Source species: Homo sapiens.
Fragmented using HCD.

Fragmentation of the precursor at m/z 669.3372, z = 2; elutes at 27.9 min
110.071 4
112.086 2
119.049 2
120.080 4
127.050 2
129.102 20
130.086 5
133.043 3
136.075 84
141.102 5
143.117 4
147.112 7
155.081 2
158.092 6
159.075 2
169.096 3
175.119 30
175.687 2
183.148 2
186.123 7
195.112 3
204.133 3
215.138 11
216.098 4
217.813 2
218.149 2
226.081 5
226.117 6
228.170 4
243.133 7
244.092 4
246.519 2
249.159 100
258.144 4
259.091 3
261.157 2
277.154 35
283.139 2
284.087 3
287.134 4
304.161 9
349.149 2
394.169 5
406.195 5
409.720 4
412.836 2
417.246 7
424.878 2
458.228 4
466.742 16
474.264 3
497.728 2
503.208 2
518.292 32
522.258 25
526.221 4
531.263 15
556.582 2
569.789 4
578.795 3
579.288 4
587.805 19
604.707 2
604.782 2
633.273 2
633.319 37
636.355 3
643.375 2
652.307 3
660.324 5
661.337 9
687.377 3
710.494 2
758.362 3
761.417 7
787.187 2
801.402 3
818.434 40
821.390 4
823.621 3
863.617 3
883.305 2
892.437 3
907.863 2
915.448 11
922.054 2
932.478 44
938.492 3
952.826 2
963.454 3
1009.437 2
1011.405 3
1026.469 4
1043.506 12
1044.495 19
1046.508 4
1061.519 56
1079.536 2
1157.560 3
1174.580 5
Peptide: YLENGKDTLER, firm
Elemental formula: C57H92N16O21 | Intensity explained: 75% | Bond coverage: 10 of 10 | Order taken from the database: none
Peak annotations:
112.086 immonium R-NH3
136.075 immonium Y
158.092 y1-NH3
175.119 y1
186.123 internal GK
215.138 internal TL
216.098 internal EN-CO
226.081 internal EN-H2O
243.133 internal LE
244.092 internal EN
249.159 a2
277.154 b2
287.134 y2-NH3
304.161 y2
406.195 b3
409.720 y7++
417.246 y3
458.228 y8-NH3++
466.742 y8++
503.208 b4-NH3
518.292 y4
522.258 y9-H2O++
531.263 y9++
578.795 y10-H2O++
579.288 y10-NH3++
587.805 y10++
633.319 y5
761.417 y6
801.402 y7-NH3
818.434 y7
915.448 y8-NH3
932.478 y8
1043.506 y9-H2O
1044.495 y9-NH3
1061.519 y9